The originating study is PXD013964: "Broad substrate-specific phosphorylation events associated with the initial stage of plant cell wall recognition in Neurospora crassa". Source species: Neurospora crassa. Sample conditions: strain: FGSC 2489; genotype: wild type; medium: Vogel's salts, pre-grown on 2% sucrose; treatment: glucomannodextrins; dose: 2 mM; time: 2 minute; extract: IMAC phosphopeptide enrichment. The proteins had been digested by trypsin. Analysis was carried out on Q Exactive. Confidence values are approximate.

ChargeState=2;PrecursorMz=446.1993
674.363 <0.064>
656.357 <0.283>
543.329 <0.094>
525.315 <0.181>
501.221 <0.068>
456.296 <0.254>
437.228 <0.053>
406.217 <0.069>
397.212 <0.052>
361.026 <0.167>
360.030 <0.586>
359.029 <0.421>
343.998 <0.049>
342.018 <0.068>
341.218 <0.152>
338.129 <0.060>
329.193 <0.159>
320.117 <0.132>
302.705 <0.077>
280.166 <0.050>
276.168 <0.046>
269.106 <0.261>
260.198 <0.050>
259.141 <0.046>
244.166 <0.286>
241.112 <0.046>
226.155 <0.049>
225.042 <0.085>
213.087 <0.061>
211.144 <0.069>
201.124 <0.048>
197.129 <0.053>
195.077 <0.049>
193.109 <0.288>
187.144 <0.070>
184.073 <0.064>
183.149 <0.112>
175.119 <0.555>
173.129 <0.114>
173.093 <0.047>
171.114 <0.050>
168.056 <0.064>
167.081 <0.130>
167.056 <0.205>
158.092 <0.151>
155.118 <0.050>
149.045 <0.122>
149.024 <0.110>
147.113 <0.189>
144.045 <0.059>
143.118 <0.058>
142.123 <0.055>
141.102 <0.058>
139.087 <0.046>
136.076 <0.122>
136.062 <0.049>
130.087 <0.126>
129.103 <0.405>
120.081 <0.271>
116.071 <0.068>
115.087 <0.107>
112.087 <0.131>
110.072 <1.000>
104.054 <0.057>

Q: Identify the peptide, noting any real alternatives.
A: HMS[+79.9663]PLAR (high)

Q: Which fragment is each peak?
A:
175.12	y1
456.30	y4
269.11	b2
158.09	y1-NH3
525.32	y5-H3PO4
656.36	y6-H3PO4
338.13	b3-H3PO4
241.11	a2
397.21	precursor-H3PO4 2+
104.05	Imm-M
110.07	Imm-H
112.09	Imm-R-NH3

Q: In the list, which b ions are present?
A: b2.

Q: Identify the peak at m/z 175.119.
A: That's y1 at m/z 175.119, in other words the last residue (R), charge 1+.

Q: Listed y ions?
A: y1 and y4.

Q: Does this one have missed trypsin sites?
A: None.